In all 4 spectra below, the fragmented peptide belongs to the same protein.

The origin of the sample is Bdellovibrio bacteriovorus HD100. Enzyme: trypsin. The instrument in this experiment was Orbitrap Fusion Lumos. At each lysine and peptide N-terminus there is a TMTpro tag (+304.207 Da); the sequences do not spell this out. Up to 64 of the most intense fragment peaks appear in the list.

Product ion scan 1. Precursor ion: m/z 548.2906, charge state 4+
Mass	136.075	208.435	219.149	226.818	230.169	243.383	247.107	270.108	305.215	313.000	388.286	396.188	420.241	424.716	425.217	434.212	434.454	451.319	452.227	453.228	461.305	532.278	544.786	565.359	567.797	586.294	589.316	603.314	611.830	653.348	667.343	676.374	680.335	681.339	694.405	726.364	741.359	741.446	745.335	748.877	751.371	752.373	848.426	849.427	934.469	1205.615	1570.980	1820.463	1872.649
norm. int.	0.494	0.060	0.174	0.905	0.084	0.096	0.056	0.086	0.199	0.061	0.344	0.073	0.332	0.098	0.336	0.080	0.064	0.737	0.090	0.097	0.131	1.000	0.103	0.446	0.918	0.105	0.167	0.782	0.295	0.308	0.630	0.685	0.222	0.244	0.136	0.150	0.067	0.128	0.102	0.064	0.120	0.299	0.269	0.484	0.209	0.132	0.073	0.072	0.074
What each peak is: 451.319 -> y1 +K; 565.359 -> y2 +N; 694.405 -> y3 +E; 532.278 -> b6^2+; 567.797 -> b7^2+ +A; 1205.615 -> b8 +A; 603.314 -> b8^2+; 667.343 -> b9^2+ +Q; 748.877 -> b10^2+ +Y; 136.075 -> imm Y; 305.215 -> tag ion
Candidate: WRDSVDAAQYENK
Match probability: 99%

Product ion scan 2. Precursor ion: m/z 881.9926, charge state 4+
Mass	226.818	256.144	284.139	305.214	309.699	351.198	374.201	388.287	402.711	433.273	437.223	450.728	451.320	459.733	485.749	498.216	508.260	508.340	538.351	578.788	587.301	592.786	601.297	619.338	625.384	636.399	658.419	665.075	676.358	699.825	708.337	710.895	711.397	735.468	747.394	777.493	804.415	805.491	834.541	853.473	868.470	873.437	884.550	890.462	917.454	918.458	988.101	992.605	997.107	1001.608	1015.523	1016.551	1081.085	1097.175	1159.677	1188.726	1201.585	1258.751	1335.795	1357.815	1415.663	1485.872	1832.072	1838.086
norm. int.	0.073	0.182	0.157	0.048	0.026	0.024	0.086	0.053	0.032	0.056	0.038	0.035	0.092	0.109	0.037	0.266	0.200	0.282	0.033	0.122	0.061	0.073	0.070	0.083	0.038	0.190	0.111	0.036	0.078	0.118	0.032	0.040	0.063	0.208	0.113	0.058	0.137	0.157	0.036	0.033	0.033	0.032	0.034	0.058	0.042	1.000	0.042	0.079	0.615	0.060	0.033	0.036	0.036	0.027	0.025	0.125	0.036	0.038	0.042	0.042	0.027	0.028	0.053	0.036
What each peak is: 451.320 -> y1 +K; 508.340 -> y2 +G; 636.399 -> y3 +Q; 735.468 -> y4 +V; 834.541 -> y5 +V; 992.605 -> y7 +GT; 1188.726 -> y9 +PV; 1335.795 -> y10 +F; 884.550 -> y11^2+ +K; 997.107 -> y13^2+ +PQ; 665.075 -> y13^3+; 1097.175 -> y15^2+ +TV; 433.273 -> b1 +Q; 619.338 -> b3 +AD; 676.358 -> b4 +G; 747.394 -> b5 +A; 804.415 -> b6 +G; 918.458 -> b7 +N; 1201.585 -> b9 +PW; 988.101 -> y13-H2O^2+; 1415.663 -> b11-H2O; 890.462 -> a7; 256.144 -> internal PW-CO; 284.139 -> internal PW; 658.419 -> internal PQK; 805.491 -> internal PQKF; 1001.608 -> internal PQKFPV; 305.214 -> tag ion
Candidate: QADGAGNPWMTVPQKFPVGTVVQGK
Match probability: 99%

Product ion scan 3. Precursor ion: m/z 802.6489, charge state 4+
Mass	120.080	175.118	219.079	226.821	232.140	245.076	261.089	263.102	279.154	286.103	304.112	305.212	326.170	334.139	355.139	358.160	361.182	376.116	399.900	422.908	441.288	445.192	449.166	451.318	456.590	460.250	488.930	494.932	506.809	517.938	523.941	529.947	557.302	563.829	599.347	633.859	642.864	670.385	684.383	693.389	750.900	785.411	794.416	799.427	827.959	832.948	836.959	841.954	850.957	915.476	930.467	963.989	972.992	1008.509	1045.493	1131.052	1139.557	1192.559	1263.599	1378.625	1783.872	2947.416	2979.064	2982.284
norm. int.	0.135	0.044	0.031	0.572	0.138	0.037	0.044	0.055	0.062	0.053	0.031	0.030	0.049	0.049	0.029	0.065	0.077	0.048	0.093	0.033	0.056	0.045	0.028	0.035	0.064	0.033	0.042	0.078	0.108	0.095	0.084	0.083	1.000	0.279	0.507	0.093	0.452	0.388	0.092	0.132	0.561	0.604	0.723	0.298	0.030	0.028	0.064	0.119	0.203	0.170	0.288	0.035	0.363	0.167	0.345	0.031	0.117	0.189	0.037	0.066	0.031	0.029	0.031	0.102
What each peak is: 175.118 -> y1 +R; 232.140 -> y2 +G; 361.182 -> y3 +E; 460.250 -> y4 +V; 557.302 -> y5 +P; 279.154 -> y5^2+; 670.385 -> y6 +L; 799.427 -> y7 +E; 930.467 -> y8 +M; 1045.493 -> y9 +D; 1192.559 -> y10 +F; 1263.599 -> y11 +A; 1378.625 -> y12 +D; 441.288 -> b3^2+ +KGS; 506.809 -> b4^2+ +M; 563.829 -> b5^2+ +N; 599.347 -> b6^2+ +A; 642.864 -> b7^2+ +S; 693.389 -> b8^2+ +T; 750.900 -> b9^2+ +D; 794.416 -> b10^2+ +S; 850.957 -> b11^2+ +L; 915.476 -> b12^2+ +E; 972.992 -> b13^2+ +D; 1008.509 -> b14^2+ +A; 1139.557 -> b16^2+ +FD; 633.859 -> b7-H2O^2+; 684.383 -> b8-H2O^2+; 785.411 -> b10-H2O^2+; 841.954 -> b11-H2O^2+; 963.989 -> b13-H2O^2+; 1131.052 -> b16-NH3^2+; 219.079 -> internal SM; 245.076 -> internal ED; 261.089 -> internal ME; 263.102 -> internal FD; 286.103 -> internal STD-H2O; 304.112 -> internal STD; 326.170 -> internal PVE; 334.139 -> internal DAF; 358.160 -> internal LED; 376.116 -> internal DME; 445.192 -> internal DSLE; 449.166 -> internal DAFD; 120.080 -> imm F; 305.212 -> tag ion
Candidate: KGSMNASTDSLEDAFDMELPVEGR
Match probability: 99%

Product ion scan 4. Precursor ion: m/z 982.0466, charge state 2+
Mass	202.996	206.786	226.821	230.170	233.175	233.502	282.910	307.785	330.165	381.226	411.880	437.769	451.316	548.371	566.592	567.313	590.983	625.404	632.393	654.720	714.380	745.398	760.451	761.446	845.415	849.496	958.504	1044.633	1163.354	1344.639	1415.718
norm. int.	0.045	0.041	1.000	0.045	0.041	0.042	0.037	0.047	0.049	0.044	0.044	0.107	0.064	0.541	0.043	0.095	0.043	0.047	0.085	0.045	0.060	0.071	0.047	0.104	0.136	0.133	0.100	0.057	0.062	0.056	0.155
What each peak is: 451.316 -> y1 +K; 548.371 -> y2 +P; 567.313 -> b2 +FD; 714.380 -> b3 +F; 845.415 -> b4 +M; 958.504 -> b5 +I; 1415.718 -> b9
Candidate: FDFMITQLDPK
Match probability: 99%

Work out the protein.
30S ribosomal protein S1 (B9G79_12765, A0A1Z3NA98).

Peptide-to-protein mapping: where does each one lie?
KGSMNASTDSLEDAFDMELPVEGR (102-125), FDFMITQLDPK (166-176), QADGAGNPWMTVPQKFPVGTVVQGK (278-302), WRDSVDAAQYENK (328-340).

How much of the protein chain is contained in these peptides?
Coverage 18% (73/398 residues).